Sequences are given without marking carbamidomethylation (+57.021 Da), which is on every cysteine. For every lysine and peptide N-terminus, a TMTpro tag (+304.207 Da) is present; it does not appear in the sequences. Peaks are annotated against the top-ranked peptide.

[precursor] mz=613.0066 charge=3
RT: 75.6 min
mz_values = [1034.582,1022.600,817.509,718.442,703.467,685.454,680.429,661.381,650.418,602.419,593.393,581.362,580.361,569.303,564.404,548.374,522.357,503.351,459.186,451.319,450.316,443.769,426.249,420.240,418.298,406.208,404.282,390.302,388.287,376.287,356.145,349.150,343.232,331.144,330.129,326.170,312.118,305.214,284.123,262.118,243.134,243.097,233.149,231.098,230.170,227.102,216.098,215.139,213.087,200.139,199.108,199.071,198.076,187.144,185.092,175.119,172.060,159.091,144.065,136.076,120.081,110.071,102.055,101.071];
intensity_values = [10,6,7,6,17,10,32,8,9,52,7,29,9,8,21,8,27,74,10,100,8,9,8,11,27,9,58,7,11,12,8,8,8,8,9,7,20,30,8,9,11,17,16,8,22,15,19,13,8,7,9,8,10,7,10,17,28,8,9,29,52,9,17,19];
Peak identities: 101.07 [Imm-Q], 102.06 [Imm-E], 215.14 [y2-H2O], 233.15 [y2], 305.21 [intact tag], 331.14 [CGL internal], 376.29 [a1], 404.28 [b1], 503.35 [b2], 602.42 [b3], 685.45 [b4-H2O], 703.47 [b4], 817.51 [b5]
Best match: VVVTNCGLIESQTL
Certainty: almost certain, 99%
Chemical formula: C73[13C]7H138N18[15N]2O26S | Monoisotopic mass: 1835.9987 Da | Precursor error: -0.4 ppm | Bond coverage: 6 of 13 | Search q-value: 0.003 | Measured neutral mass: 1835.998 Da | Order not fixed by the main ion series: C6-Q12, T13-L14

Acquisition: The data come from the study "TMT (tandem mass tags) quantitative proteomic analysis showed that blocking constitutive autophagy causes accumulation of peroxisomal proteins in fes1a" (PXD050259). The sample was sourced from Arabidopsis thaliana. Recorded for this sample: material: seedlings; medium: MS solid medium. Digestion: trypsin. Acquisition details: instrument Q Exactive HF, fragmentation HCD.